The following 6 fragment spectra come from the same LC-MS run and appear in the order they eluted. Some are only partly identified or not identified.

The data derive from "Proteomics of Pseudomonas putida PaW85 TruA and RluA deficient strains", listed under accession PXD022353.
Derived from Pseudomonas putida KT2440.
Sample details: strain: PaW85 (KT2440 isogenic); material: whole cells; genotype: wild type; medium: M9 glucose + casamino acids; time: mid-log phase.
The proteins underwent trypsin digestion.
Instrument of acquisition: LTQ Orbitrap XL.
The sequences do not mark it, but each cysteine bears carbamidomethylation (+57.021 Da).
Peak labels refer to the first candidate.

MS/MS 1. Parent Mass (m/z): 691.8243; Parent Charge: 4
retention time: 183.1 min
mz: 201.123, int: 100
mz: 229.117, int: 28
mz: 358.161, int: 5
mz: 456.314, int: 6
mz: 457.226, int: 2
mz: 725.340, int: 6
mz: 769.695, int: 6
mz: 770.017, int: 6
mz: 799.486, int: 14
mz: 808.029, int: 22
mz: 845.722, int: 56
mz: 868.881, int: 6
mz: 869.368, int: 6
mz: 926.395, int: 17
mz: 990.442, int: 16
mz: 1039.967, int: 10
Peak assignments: 725.340 (y12 2+); 868.881 (y15 2+); 926.395 (y16 2+); 990.442 (y17 2+); 1039.967 (y18 2+); 769.695 (y20 3+); 808.029 (y21 3+); 845.722 (y22 3+); 229.117 (b2); 457.226 (b4); 201.123 (a2); 358.161 (int. LDE)
Match: DILDEVVKDGDDSQRQEAEDMLSR picked at isotope +1
ID confidence: moderate
Competing matches: DILDEVVKDGDDGQRQEAEEM(+15.99)LSR picked at isotope +1 (very weak)

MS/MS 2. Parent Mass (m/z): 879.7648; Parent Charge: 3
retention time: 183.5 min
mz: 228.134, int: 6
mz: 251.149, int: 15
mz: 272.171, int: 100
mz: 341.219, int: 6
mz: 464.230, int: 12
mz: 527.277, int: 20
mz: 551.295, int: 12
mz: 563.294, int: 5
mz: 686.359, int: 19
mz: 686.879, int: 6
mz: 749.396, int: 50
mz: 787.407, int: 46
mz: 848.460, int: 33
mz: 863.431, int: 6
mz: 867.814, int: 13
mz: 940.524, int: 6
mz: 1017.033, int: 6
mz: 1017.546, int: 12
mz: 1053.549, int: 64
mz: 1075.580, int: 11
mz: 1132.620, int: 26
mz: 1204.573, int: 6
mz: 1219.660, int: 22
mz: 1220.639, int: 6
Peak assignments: 464.230 (y4); 563.294 (y5); 749.396 (y7); 848.460 (y8); 1075.580 (y11); 1132.620 (y12); 1219.660 (y13); 228.134 (int. GGL)
Match: M(+15.99)QEELANAEVTGQSGGGLVSVVMTGR picked at isotope +1
ID confidence: strong
PTMs: oxidation on M1
Share of listed intensity explained: 33%
Bonds covered: 7 of 25
Protein match: Nucleoid-associated protein PP_4268 (PP_4268, Q88F31)

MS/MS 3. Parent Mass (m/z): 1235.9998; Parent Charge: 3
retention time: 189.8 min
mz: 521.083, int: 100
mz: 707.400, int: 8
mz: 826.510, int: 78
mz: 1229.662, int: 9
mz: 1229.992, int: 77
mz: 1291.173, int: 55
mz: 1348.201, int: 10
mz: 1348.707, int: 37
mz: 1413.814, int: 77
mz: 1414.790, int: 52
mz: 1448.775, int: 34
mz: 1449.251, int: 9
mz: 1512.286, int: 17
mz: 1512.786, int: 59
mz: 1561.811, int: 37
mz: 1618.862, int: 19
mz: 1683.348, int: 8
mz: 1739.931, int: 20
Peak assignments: 826.510 (y7); 1413.814 (y12); 707.400 (y12 2+); 1291.173 (y23 2+); 1348.201 (y24 2+); 1512.286 (y27 2+); 1561.811 (y28 2+); 1618.862 (b15); 1229.662 (p-H2O 3+); 1229.992 (p-NH3 3+); 1348.707 (y24 2+ iso1); 1512.786 (y27 2+ iso1)
Match: QVIELVQSLNPRPGSQIESSEPEYVVPDVIVRK picked at isotope +1
ID confidence: weak
Competing matches: QVIELVQSLN(+0.98)PRPGSQIESSEPEYVVPDVIVRK (very weak)

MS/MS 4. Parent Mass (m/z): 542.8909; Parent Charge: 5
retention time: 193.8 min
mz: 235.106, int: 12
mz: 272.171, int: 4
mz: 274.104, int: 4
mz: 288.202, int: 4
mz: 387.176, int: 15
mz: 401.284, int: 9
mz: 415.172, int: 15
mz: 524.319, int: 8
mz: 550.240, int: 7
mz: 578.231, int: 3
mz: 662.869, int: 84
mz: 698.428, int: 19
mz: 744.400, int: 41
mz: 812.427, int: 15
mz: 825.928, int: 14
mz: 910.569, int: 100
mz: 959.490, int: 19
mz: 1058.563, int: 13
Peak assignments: 288.202 (y2); 401.284 (y3); 910.569 (y8); 524.319 (y9 2+); 662.869 (y12 2+); 744.400 (y13 2+); 825.928 (y14 2+); 812.427 (b7); 959.490 (b8); 1058.563 (b9); 415.172 (int. GGYH)
Match: LKQNNVDFVYYGGYHPELGLILR picked at isotope +2
ID confidence: strong
PTMs: none
Share of listed intensity explained: 84%
Bonds covered: 9 of 22
Protein match: Branched-chain amino acids ABC transporter-periplasmic leucine binding subunit (livK, Q88NR4)

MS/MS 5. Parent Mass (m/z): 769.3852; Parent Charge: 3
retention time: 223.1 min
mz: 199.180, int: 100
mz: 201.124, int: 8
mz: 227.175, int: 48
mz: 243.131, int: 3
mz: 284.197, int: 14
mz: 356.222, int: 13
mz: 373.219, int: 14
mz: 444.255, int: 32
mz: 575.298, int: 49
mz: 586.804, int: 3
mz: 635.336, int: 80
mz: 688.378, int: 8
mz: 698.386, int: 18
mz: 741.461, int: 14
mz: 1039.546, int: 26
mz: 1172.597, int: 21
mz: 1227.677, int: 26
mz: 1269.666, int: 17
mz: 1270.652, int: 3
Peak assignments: 1172.597 (y10); 586.804 (y10 2+); 1269.666 (y11); 635.336 (y11 2+); 201.124 (y2-NH3); 284.197 (int. LIG)
Match: VQAYVSAADMPPCDWLLIGAK picked at isotope +1
ID confidence: weak

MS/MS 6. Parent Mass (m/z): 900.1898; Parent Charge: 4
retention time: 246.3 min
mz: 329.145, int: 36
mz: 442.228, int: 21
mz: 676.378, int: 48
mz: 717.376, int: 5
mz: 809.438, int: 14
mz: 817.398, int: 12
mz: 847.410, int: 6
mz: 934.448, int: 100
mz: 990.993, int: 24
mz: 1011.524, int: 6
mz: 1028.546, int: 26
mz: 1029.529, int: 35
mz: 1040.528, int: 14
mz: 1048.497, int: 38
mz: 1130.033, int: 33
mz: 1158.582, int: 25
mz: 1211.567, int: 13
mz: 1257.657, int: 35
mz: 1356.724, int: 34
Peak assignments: 817.398 (y14 2+); 934.448 (y16 2+); 990.993 (y17 2+); 1048.497 (y18 2+); 1130.033 (y19 2+); 1211.567 (y20 2+)
Match: M(+15.99)VIGPVIDEGFYYDIAYERPFTPEDMAAIEK picked at isotope +2
ID confidence: weak